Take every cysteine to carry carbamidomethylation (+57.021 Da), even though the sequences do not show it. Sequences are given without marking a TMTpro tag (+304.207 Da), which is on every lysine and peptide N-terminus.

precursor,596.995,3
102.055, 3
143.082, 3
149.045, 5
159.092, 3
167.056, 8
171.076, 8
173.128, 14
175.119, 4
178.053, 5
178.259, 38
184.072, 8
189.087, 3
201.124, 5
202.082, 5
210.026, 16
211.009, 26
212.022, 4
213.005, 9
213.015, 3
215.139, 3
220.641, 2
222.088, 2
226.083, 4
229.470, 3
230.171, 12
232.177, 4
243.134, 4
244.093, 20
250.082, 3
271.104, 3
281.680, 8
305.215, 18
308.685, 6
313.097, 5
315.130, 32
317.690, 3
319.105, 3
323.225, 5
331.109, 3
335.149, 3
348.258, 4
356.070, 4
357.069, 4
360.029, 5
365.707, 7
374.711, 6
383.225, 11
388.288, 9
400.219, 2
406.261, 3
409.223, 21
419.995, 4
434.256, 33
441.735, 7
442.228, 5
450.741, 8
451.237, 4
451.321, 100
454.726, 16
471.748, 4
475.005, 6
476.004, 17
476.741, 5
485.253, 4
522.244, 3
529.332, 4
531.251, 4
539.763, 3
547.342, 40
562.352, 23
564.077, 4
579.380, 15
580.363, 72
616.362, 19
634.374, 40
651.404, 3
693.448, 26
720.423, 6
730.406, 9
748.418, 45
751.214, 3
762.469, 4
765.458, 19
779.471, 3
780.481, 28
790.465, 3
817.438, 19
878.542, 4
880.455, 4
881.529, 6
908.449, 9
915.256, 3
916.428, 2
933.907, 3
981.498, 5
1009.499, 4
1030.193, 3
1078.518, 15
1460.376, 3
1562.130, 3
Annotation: 451.321 y1, 580.363 y2, 748.418 b4, 634.374 b3, 547.342 b2, 434.256 b1, 780.481 y4, 693.448 y3, 562.352 y2-H2O, 616.362 b3-H2O, 305.215 tag ion, 1078.518 b7-H2O, 173.128 internal-LS-CO, 730.406 b4-H2O, 908.449 b5, 184.072 internal-SN-H2O, 281.680 y2-H2O 2+, 171.076 internal-TS-H2O, 881.529 y5, 720.423 a4, 201.124 internal-LS, 202.082 internal-SN, 981.498 a6, 529.332 b2-H2O, 762.469 y4-H2O, 880.455 a5, 243.134 internal-LE, 1009.499 b6, 215.139 internal-LE-CO, 406.261 a1, 189.087 internal-TS, 102.055 imm E
First choice: ELSNCTSLEK (prob. 99%)
Bonds covered: 9 of 9 | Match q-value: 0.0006 | Protein: Leucine-rich repeat-containing protein 39 (Lrrc39, Q8BGI7) | Residues: 147-156 | Protein's organism: Mus musculus | Measured neutral mass: 1787.963 Da | Residues the ladder does not order: none

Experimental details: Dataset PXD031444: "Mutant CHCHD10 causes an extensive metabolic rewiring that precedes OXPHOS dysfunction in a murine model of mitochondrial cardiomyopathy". Organism: Mus musculus. Sample details: material: heart. Digestion: trypsin. MS instrument: Orbitrap Fusion Lumos | fragmentation: HCD.